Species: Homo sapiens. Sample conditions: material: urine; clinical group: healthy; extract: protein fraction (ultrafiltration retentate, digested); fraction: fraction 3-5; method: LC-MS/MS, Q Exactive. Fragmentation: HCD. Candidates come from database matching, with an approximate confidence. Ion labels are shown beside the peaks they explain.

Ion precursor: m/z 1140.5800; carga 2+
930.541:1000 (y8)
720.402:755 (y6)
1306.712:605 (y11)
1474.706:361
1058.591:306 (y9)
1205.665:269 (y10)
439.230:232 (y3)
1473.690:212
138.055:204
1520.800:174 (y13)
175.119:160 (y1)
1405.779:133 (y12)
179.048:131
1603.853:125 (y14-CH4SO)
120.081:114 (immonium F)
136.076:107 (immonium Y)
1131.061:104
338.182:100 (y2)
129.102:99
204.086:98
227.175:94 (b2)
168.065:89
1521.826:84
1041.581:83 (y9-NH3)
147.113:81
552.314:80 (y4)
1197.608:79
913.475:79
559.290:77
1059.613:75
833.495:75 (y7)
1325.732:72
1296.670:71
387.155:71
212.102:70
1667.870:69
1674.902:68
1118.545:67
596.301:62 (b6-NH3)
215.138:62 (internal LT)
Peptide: LLNSNAM(ox)DVTFQPLPALTYR
Posterior probability: 90%
Modifications: oxidation on M7; Formula: C102H162N26O31S; Intensity explained: 67%; Species: Homo sapiens